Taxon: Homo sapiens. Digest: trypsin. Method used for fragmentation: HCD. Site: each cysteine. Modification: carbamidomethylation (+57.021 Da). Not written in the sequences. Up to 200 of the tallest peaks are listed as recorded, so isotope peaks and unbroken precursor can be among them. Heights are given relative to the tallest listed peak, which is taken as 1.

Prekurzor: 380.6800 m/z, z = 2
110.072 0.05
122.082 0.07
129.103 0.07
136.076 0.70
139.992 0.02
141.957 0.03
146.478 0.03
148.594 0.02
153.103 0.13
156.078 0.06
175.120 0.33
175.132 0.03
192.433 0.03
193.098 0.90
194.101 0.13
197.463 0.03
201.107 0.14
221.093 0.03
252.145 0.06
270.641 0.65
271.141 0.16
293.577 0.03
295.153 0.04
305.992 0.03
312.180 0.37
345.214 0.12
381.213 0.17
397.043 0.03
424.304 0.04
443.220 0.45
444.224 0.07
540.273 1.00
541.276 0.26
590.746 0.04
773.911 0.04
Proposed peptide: GYPMHR
Confidence in the match: 0.85
Next best: anything else (0.15)
Modified residues: none
Elemental formula: C33H49N11O8S
Precursor mass error: -4.2 ppm
Organism: Homo sapiens
Measured neutral mass: 759.345 Da
Order not shown by the fragments: G1-Y2
Fragment matches: 175.120 = y1 | 312.180 = y2 | 443.220 = y3 | 540.273 = y4 | 270.641 = y4^2 | 221.093 = b2 | 295.153 = y2-17 | 193.098 = a2 | 110.072 = imm. H | 136.076 = imm. Y | 194.101 = a2 iso1 | 271.141 = y4^2 iso1 | 444.224 = y3 iso1 | 541.276 = y4 iso1